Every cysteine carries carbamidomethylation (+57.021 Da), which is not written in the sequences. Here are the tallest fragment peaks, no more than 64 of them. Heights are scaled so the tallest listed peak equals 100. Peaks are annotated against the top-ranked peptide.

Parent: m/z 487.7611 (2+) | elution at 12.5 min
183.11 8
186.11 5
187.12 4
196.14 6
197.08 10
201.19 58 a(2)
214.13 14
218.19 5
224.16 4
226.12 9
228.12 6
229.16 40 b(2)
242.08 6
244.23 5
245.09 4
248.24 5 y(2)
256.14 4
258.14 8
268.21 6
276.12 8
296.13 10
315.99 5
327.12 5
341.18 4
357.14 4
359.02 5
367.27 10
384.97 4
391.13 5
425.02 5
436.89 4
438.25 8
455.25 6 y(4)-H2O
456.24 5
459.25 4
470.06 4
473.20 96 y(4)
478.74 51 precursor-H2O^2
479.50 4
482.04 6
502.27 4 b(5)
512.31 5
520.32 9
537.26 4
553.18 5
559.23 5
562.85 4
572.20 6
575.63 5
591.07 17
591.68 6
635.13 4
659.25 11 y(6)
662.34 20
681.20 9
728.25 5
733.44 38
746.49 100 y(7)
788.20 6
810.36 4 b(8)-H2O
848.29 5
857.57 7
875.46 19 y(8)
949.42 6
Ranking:
#1 VESSVPQTK, probability 99%
Modifications: none | Intensity explained: 52% | Cleavages seen: 5 of 8 | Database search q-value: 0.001 | Protein: Myeloid differentiation primary response protein MyD88 (Myd88, P22366)

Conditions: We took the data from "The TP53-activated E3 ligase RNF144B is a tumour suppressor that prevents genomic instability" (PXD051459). Sample origin: Mus musculus. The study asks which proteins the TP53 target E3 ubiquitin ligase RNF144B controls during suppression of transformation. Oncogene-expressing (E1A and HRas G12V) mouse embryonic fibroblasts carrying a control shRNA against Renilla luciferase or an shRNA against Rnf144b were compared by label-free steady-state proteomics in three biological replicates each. Sample conditions: material: oncogene-expressing (E1A, HRas G12V) mouse embryonic fibroblasts; genotype: Rnf144b knockdown (shRNA); medium: DMEM with 10% FBS. The proteins were cleaved with trypsin. Acquisition: HCD on Orbitrap Eclipse. Fragment tolerance: 0.5 m/z.